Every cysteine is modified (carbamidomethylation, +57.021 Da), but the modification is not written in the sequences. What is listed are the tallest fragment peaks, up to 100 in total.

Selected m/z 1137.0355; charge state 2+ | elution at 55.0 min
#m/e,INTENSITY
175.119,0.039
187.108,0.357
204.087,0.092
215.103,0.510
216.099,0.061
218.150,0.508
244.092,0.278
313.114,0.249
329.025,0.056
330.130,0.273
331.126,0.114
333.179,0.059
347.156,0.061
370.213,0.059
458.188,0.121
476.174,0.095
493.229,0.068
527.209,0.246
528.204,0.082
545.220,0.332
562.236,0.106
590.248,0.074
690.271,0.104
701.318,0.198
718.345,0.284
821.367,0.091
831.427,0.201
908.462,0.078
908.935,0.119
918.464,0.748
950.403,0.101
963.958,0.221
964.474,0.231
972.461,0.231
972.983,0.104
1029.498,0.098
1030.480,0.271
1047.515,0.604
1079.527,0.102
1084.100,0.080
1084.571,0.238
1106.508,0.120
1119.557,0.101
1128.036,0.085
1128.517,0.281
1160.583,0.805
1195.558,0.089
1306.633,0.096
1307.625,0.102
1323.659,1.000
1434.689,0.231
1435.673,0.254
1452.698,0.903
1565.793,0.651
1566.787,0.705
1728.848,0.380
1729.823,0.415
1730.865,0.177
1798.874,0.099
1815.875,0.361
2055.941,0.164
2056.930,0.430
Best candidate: DVDQSYLEYLESLRNDDAK
Confidence: 0.99
Modified residues: none
Theoretical neutral mass: 2272.0495 Da
Intensity explained: 83%
Cleavages seen: 16 of 18
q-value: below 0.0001
Measured neutral mass: 2272.056 Da
Stretches of unproven order: N15-D16, A18-K19
Annotation: 218.150 y2; 333.179 y3; 562.236 y5; 718.345 y6; 831.427 y7; 918.464 y8; 1047.515 y9; 1160.583 y10; 1323.659 y11; 1452.698 y12; 1565.793 y13; 1728.848 y14; 1815.875 y15; 972.461 y16(2+); 1079.527 y18(2+); 215.103 b2; 330.130 b3; 458.188 b4; 545.220 b5; 821.367 b7; 950.403 b8; 2055.941 b17; 701.318 y6-NH3; 1029.498 y9-H2O; 1030.480 y9-NH3; 1306.633 y11-NH3; 1434.689 y12-H2O; 1435.673 y12-NH3; 1798.874 y15-NH3; 963.958 y16-NH3(2+); 527.209 b5-H2O; 528.204 b5-NH3; 690.271 b6-H2O; 187.108 a2; 1128.036 precursor-H2O(2+); 1128.517 precursor-NH3(2+); 216.099 int QS; 244.092 int DQ; 313.114 int DQS-H2O; 331.126 int DQS; 493.229 int SYLE; 1307.625 y11-NH3 M+1; 1566.787 y13 M+1

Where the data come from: Digested with trypsin. Fragment spectra were generated by HCD and measured on Q Exactive HF.